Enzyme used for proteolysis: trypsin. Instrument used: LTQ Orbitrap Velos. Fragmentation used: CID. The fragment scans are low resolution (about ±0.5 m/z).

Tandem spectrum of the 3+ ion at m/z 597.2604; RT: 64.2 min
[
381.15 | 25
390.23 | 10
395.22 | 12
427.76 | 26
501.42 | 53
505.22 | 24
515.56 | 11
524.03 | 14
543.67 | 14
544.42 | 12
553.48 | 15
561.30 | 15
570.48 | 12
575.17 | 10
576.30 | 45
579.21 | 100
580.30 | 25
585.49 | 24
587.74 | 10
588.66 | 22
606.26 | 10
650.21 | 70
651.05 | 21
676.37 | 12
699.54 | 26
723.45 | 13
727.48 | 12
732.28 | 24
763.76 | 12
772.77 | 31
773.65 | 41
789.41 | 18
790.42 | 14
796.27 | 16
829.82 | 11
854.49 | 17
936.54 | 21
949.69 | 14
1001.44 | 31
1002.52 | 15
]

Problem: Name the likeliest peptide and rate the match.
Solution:
* MDAFNPIFMM(ox)ADSGAR, highly likely, 90%
* MDAFNPIFM(ox)MADSGAR, less likely, 10%

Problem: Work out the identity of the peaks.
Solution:
- y4, 390.23
- y5, 505.22
- y6, 576.30
- y7, 723.45
- y8, 854.49
- y8²⁺, 427.76
- y9, 1001.44
- y9²⁺, 501.42
- y11²⁺, 606.26
- y15²⁺, 829.82
- b5, 579.21
- b6, 676.37
- b7, 789.41
- b8, 936.54
- b5-H2O, 561.30
- b14²⁺ or y14²⁺, 772.77
- b5+i, 580.30
- y9+i, 1002.52

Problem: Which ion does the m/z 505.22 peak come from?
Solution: m/z 505.22 represents y5, namely the last 5 residues (DSGAR), charge 1+.